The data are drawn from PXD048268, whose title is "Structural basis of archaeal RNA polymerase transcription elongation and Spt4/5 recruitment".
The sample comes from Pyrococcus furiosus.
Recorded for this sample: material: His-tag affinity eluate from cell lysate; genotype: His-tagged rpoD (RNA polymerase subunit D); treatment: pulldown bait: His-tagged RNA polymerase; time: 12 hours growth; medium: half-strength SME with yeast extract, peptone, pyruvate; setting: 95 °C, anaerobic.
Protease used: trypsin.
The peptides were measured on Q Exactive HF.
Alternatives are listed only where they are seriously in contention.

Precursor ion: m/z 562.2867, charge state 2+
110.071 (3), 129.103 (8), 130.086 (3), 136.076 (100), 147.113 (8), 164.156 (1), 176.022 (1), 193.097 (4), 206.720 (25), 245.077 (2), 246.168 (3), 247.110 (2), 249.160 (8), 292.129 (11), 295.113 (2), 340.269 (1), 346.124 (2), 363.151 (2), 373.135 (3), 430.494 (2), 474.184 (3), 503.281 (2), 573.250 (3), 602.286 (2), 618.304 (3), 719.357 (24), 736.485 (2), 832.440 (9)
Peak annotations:
136.076: imm Y
719.357: y6
292.129: b3
832.440: y7
129.103: y1-18
147.113: y1
474.184: int TDEQ
130.086: y1-17
373.135: int DEQ
618.304: y5
503.281: y4
346.124: int TDE
245.077: int DE
Candidate sequences:
1) AGYLTDEQVK	99%
Elemental formula: C49H78N12O18
Theoretical neutral mass: 1122.5557 Da
Precursor error: +2.8 ppm
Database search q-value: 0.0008
Taxon: Pyrococcus furiosus
Measured neutral mass: 1122.559 Da
Order taken from the database: A1-Y3, E7-V9